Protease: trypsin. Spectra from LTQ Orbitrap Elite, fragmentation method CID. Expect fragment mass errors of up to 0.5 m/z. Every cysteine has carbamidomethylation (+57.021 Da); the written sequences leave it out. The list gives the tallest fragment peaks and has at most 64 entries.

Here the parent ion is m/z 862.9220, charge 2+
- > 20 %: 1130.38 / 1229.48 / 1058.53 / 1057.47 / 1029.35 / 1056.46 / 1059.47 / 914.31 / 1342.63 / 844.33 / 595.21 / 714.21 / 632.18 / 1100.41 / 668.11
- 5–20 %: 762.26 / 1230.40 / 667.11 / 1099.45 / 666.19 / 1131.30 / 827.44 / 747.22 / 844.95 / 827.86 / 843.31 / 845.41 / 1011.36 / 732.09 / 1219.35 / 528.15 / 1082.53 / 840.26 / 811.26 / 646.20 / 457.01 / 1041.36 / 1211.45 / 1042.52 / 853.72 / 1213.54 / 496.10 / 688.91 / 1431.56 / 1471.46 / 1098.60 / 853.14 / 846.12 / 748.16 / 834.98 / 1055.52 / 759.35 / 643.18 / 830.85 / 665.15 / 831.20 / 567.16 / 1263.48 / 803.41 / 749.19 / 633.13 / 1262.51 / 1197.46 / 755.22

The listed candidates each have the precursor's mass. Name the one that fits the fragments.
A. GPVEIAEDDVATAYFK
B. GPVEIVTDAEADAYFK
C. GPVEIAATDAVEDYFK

Answer: B (GPVEIVTDAEADAYFK). b and y ion matches: 12 for A, 18 for B and 7 for C.

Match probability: 99%
Fragment ions:
| m/z | ion |
|---|---|
| 457.01 | y3 |
| 496.10 | b5 |
| 528.15 | y4 |
| 567.16 | a6 |
| 595.21 | b6 |
| 643.18 | y5 |
| 714.21 | y6 |
| 811.26 | b8 |
| 843.31 | y7 |
| 853.72 | precursor-H2O++ |
| 914.31 | y8 |
| 1011.36 | b10 |
| 1029.35 | y9 |
| 1082.53 | b11 |
| 1130.38 | y10 |
| 1131.30 | y10 M+1 |
| 1197.46 | b12 |
| 1211.45 | y11-H2O |
| 1229.48 | y11 |
| 1230.40 | y11 M+1 |
| 1342.63 | y12 |
| 1431.56 | b14 |
| 1471.46 | y13 |